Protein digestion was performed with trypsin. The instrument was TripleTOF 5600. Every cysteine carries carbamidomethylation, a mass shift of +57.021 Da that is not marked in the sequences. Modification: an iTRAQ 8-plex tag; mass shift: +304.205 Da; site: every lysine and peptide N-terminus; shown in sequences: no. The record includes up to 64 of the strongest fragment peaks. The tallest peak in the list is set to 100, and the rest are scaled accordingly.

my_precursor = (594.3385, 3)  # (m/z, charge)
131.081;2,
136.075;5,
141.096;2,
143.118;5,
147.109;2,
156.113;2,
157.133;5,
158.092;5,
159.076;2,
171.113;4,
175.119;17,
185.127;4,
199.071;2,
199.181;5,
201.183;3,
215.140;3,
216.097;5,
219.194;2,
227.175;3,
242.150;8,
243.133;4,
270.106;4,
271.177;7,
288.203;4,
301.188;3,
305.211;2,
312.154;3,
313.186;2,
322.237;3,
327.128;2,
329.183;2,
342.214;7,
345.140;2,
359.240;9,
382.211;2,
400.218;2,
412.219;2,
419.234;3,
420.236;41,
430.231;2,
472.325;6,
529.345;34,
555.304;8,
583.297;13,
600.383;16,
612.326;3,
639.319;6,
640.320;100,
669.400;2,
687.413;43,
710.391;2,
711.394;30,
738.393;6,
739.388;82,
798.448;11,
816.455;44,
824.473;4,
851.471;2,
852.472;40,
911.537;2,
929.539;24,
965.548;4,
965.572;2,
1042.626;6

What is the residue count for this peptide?
14 residues in total.

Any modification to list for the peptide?
No reportable modification.

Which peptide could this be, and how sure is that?
#1 DYGVLLESAGIALR, 99%

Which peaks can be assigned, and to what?
131.081 = int SA-CO, 136.075 = Y immonium, 143.118 = int GI-CO, 157.133 = int IA-CO, 158.092 = y1-NH3, 159.076 = int SA, 171.113 = int GI, 175.119 = y1, 185.127 = int IA, 199.181 = int LL-CO, 215.140 = int LE-CO, 216.097 = int SAG, 227.175 = int LL, 242.150 = int AGI, 243.133 = int LE, 271.177 = y2-NH3, 288.203 = y2, 305.211 = intact tag, 313.186 = int AGIA, 329.183 = int SAGI, 342.214 = y3-NH3, 345.140 = int ESAG, 359.240 = y3, 400.218 = y8-NH3++, 420.236 = b1, 472.325 = y4, 529.345 = y5, 555.304 = a2, 583.297 = b2, 600.383 = y6, 612.326 = a3, 640.320 = b3, 669.400 = y7-H2O, 687.413 = y7, 711.394 = a4, 739.388 = b4, 798.448 = y8-H2O, 816.455 = y8, 852.472 = b5, 911.537 = y9-H2O, 929.539 = y9, 965.572 = b6, 1042.626 = y10